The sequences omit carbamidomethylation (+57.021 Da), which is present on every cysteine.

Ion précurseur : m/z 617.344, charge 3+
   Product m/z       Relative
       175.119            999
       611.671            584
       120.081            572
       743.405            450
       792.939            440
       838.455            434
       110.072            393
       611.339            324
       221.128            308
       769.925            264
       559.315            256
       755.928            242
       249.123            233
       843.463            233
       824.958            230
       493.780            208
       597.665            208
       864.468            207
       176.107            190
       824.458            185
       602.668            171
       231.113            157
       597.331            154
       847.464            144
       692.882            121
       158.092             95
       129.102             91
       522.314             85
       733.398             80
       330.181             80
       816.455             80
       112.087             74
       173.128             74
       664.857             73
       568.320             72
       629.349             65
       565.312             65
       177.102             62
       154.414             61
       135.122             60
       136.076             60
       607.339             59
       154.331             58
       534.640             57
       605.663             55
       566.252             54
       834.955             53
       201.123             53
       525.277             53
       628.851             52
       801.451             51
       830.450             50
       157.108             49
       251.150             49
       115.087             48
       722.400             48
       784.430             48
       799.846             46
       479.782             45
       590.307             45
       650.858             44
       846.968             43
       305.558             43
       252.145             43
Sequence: FTVTQRPRPSSAPLHR - confident
Modified residues: none; Chemical formula: C81H132N28O22; Monoisotopic mass: 1849.0071 Da; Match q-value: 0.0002; Protein match: Basement membrane-specific heparan sulfate proteoglycan core protein (Hspg2, E9PZ16); Residues: 1011-1026; Stretches of unproven order: V3-R6, P9-A12, P13-L14
What each peak is:
175.12 → y1
522.31 → y4
864.47 → y8
559.32 → y10^2
801.45 → y14^2
534.64 → y14^3
568.32 → y15^3
249.12 → b2
733.40 → b6
830.45 → b7
493.78 → b8^2
664.86 → b12^2
769.93 → b14^2
838.46 → b15^2
157.11 → y1-18
158.09 → y1-17
628.85 → y11-17^2
692.88 → y12-17^2
743.41 → y13-17^2
792.94 → y14-17^2
843.46 → y15-17^2
231.11 → b2-18
330.18 → b3-18
221.13 → a2
611.34 → prec-18^3
611.67 → prec-17^3
173.13 → TV-28 internal
201.12 → TV internal
251.15 → LH internal
525.28 → PRPSS internal
110.07 → Imm-H
112.09 → Imm-R-17
120.08 → Imm-F
629.35 → y11-17^2 13C

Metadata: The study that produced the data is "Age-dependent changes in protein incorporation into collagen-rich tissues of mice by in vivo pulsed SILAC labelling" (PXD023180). Sample organism: Mus musculus. Recorded for this sample: treatment: pulsed SILAC heavy lysine diet. enzyme=trypsin. Dissociation method: HCD.